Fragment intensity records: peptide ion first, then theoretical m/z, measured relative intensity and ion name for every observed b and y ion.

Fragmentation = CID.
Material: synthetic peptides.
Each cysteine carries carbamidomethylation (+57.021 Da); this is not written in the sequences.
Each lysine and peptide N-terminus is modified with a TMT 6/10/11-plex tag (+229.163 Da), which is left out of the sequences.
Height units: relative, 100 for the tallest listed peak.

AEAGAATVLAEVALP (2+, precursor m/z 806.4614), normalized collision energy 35
712.42 | 100 y7
1311.72 | 100 y14
1312.73 | 100 b12

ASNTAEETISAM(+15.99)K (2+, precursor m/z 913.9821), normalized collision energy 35
681.38 | 50 y4
803.41 | 100 b6
895.51 | 50 y6
932.45 | 100 b7
1033.50 | 50 b8
1146.58 | 50 b9

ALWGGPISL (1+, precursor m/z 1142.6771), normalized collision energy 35
414.29 | 40 b2
429.27 | 2 y4
486.29 | 1 y5
543.31 | 2 y6
600.37 | 64 b3
657.39 | 63 b4
714.41 | 79 b5
729.39 | 9 y7
811.47 | 16 b6
842.48 | 7 y8
924.55 | 100 b7
1011.58 | 96 b8

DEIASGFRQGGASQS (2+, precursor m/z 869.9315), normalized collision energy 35
345.20 | 33 b1
474.24 | 51 b2
506.22 | 1 y6
541.25 | 1 y11²⁺
553.30 | 10 b8²⁺
587.32 | 35 b3
617.32 | 9 b9²⁺
634.28 | 3 y7
645.84 | 6 b10²⁺
658.36 | 37 b4
674.35 | 11 b11²⁺
697.84 | 1 y14²⁺
709.86 | 17 b12²⁺
745.39 | 19 b5
753.38 | 21 b13²⁺
790.38 | 10 y8
802.41 | 19 b6
817.41 | 100 b14²⁺
937.45 | 7 y9
949.48 | 16 b7
994.47 | 23 y10
1081.50 | 34 y11
1105.58 | 13 b8
1152.54 | 51 y12
1233.64 | 3 b9
1265.62 | 33 y13
1290.66 | 2 b10
1394.67 | 33 y14
1418.72 | 3 b12
1505.75 | 2 b13

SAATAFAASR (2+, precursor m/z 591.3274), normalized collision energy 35
175.12 | 17 y1
262.15 | 6 y2
276.15 | 1 y5²⁺
317.20 | 28 b1
333.19 | 10 y3
362.19 | 3 y7²⁺
388.24 | 39 b2
404.23 | 7 y4
433.23 | 3 y9²⁺
459.28 | 44 b3
551.29 | 24 y5
560.32 | 61 b4
622.33 | 24 y6
631.36 | 100 b5
723.38 | 39 y7
778.43 | 76 b6
794.42 | 57 y8
849.47 | 76 b7
865.45 | 57 y9
920.50 | 59 b8
1007.54 | 47 b9

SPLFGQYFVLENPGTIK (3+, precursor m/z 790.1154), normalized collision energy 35
317.20 | 2 b1
372.74 | 15 y5²⁺
376.28 | 78 y1
489.36 | 26 y2
494.29 | 2 y7²⁺
527.34 | 5 b3
550.83 | 5 y8²⁺
590.41 | 20 y3
600.36 | 2 y9²⁺
647.43 | 13 y4
673.90 | 4 y10²⁺
674.41 | 13 b4
731.43 | 5 b5
744.48 | 100 y5
755.43 | 20 y11²⁺
858.52 | 35 y6
859.49 | 24 b6
987.57 | 76 y7
1022.55 | 16 b7
1026.57 | 1 y16²⁺
1100.65 | 8 y8
1169.62 | 14 b8
1199.72 | 1 y9
1268.69 | 26 b9
1381.77 | 4 b10
1510.81 | 7 b11
1624.86 | 11 b12

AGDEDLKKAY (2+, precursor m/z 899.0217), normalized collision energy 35
301.21 | 6 b1
358.23 | 3 b2
473.26 | 58 b3
540.86 | 45 y5²⁺
594.34 | 3 b7²⁺
598.38 | 13 y6²⁺
602.30 | 12 b4
610.38 | 14 y3
662.90 | 70 y7²⁺
717.33 | 100 b5
720.41 | 4 y8²⁺
748.92 | 16 y9²⁺
772.97 | 76 b8²⁺
808.48 | 99 b9²⁺
830.41 | 7 b6
967.63 | 12 y4
1080.72 | 90 y5
1187.67 | 14 b7
1195.75 | 16 y6
1324.79 | 56 y7
1439.81 | 4 y8
1496.84 | 10 y9

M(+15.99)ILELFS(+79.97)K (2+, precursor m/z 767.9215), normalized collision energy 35
376.28 | 100 y1
377.21 | 27 b1
402.22 | 5 y4²⁺
466.74 | 5 y5²⁺
490.29 | 19 b2
523.28 | 7 y6²⁺
543.27 | 16 y2
579.82 | 19 y7²⁺
603.37 | 30 b3
690.34 | 26 y3
732.42 | 81 b4
803.43 | 17 y4
845.50 | 29 b5
932.47 | 6 y5
992.57 | 18 b6
1045.55 | 10 y6
1158.64 | 14 y7
1159.57 | 11 b7

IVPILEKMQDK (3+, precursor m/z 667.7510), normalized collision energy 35
343.25 | 28 b1
375.70 | 2 y4²⁺
376.28 | 39 y1
442.32 | 30 b2
491.30 | 5 y2
539.38 | 2 b3
554.33 | 17 y5²⁺
619.36 | 16 y3
626.43 | 12 b7²⁺
652.46 | 8 b4
675.40 | 3 y7²⁺
691.95 | 4 b8²⁺
731.94 | 2 y8²⁺
750.40 | 7 y4
755.98 | 3 b9²⁺
765.54 | 5 b5
780.47 | 100 y9²⁺
813.49 | 75 b10²⁺
830.00 | 51 y10²⁺
894.59 | 10 b6
1107.66 | 1 y5

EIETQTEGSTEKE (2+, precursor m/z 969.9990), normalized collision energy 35
359.21 | 49 b1
472.30 | 42 b2
504.76 | 7 y7²⁺
505.32 | 95 y2
601.34 | 77 b3
619.31 | 5 y9²⁺
634.36 | 16 y3
669.83 | 2 y10²⁺
702.39 | 28 b4
734.35 | 19 y11²⁺
735.41 | 26 y4
790.90 | 9 y12²⁺
822.44 | 19 y5
830.45 | 44 b5
879.46 | 100 y6
931.49 | 26 b6
1008.50 | 23 y7
1060.54 | 40 b7
1109.55 | 40 y8
1117.56 | 14 b8
1204.59 | 12 b9
1237.61 | 9 y9
1305.64 | 7 b10
1338.66 | 44 y10
1434.68 | 19 b11
1467.70 | 47 y11
1580.79 | 9 y12

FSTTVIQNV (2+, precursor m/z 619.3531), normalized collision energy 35
232.13 | 24 y2
360.19 | 32 y3
377.24 | 3 b1
464.27 | 3 b2
473.27 | 38 y4
565.32 | 4 b3
572.34 | 4 y5
666.37 | 7 b4
673.39 | 1 y6
765.43 | 94 b5
861.47 | 3 y8
878.52 | 100 b6
1006.58 | 66 b7